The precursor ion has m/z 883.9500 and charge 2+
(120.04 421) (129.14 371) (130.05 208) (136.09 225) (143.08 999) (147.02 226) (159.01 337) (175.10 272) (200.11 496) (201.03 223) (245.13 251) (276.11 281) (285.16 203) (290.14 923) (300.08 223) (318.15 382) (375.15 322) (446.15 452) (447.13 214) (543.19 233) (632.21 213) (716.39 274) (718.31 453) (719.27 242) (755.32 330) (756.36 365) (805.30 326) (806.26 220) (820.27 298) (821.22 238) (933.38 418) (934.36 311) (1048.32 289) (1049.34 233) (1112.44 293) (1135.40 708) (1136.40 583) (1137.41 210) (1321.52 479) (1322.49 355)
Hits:
1) [+57.0215]-LFQWSDQSPFVVTR [70%]
Measured neutral mass: 1765.885 Da
Matched peaks: F immonium at 120.04 | a1 at 143.08 | W immonium at 159.01 | y1 at 175.10 | y2 at 276.11 | a2 at 290.14 | b2-H2O at 300.08 | b2 at 318.15 | y3 at 375.15 | b3 at 446.15 | b4 at 632.21 | y12-H2O++ at 716.39 | y6 at 718.31 | y7 at 805.30 | y8 at 933.38 | y8 isotope at 934.36 | y9 at 1048.32 | y10 at 1135.40 | y10 isotope at 1136.40 | y11 at 1321.52 | y11 isotope at 1322.49

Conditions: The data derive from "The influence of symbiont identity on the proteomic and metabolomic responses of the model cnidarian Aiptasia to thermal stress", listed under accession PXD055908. The sample under study is from Exaiptasia diaphana. Sample conditions: material: host tissue fraction (symbionts removed). For digestion, trypsin was used. For these measurements the instrument was Orbitrap Fusion Lumos and fragmentation was done by HCD. MS2 resolution: low (0.5 m/z tolerance).